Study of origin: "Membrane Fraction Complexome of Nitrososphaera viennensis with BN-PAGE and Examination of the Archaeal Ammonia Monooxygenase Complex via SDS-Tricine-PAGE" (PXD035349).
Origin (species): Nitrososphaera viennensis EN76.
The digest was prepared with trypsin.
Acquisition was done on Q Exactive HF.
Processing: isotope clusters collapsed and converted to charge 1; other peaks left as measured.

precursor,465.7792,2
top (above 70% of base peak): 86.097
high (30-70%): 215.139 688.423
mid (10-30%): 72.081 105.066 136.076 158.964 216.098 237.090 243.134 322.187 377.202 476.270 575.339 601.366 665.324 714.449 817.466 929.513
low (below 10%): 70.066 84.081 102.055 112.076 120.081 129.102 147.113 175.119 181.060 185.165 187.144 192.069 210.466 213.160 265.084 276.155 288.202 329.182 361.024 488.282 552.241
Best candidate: LELVVTEK
Certainty: confident
Mods: none
Chemical formula: C42H75N9O14
Calculated mass: 929.5433 Da
Precursor mass error: +0.5 ppm
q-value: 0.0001
Source protein: 50S ribosomal protein L10e (rpl10e, A0A060HGS7)
Taxon: Nitrososphaera viennensis
Measured neutral mass: 929.544 Da
Labelled peaks:
147.113	y1
276.155	y2
377.202	y3
476.270	y4
575.339	y5
688.423	y6
817.466	y7
243.134	b2
129.102	y1-H2O
215.139	a2
185.165	int(LV-CO)
213.160	int(LV)
72.081	immonium V
84.081	immonium K-NH3
86.097	immonium L/I
102.055	immonium E